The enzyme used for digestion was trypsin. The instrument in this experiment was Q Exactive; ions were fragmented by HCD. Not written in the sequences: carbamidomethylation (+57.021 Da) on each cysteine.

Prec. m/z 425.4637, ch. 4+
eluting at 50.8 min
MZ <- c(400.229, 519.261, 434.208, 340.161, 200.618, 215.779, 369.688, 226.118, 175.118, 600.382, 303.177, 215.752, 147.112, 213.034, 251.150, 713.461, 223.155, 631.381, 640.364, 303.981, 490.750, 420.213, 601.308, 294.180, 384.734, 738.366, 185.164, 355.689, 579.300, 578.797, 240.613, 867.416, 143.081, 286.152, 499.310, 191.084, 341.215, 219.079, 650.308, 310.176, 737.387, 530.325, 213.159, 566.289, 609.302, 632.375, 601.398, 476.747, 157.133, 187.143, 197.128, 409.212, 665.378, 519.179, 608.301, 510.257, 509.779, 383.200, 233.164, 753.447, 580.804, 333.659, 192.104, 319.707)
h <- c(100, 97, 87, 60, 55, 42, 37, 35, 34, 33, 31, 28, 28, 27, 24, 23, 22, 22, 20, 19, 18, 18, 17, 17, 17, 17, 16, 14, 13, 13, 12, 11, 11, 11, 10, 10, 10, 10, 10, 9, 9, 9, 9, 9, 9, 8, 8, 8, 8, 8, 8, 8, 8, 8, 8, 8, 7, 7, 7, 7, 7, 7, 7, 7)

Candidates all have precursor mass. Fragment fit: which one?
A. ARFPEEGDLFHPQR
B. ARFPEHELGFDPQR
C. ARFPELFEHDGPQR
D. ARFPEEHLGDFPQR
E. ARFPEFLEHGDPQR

B, ARFPEHELGFDPQR. Match counts for b and y ions: 6 for A, 12 for B, 6 for C, 10 for D and 6 for E.

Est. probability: 0.99
Ions assigned:
y1: 175.12
y3-NH3^2: 192.10
y3^2: 200.62
PQ internal: 226.12
y2-NH3: 286.15
y2: 303.18
b6^2: 369.69
y3-NH3: 383.20
y3: 400.23
b7^2: 434.21
b8^2: 490.75
b9-H2O^2: 510.26
b9^2: 519.26
b5: 601.31
b11^2: 650.31
b6: 738.37
b7: 867.42